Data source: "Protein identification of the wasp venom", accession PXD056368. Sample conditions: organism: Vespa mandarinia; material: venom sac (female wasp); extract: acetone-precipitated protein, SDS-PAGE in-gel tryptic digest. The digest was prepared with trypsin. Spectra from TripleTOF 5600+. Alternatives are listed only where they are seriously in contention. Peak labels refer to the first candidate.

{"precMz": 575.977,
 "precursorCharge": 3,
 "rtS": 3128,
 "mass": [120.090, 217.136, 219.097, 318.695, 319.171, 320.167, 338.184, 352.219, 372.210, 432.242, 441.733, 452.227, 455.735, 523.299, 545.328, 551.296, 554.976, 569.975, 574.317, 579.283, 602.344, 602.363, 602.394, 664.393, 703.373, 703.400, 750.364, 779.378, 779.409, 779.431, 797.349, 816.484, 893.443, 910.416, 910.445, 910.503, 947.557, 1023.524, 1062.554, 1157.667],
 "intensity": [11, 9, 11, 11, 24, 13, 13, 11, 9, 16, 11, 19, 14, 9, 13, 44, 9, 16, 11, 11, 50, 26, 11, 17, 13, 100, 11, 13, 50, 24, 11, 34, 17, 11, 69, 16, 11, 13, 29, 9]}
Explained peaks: 432.242 y4, 545.328 y5, 602.344 y6, 703.400 y7, 816.484 y8, 1062.554 y10, 338.184 b3, 452.227 b4, 551.296 b5, 779.409 b7, 910.445 b8, 455.735 b8 2+, 1023.524 b9, 320.167 b3-H2O, 523.299 a5, 569.975 precursor-H2O 3+
First choice: SIHNVIDMLTGIIGDK
Assignment confidence: 99%
PTMs: none | Theoretical neutral mass: 1724.9131 Da | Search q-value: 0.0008 | Residues whose order the peaks leave open: S1-H3, I13-K16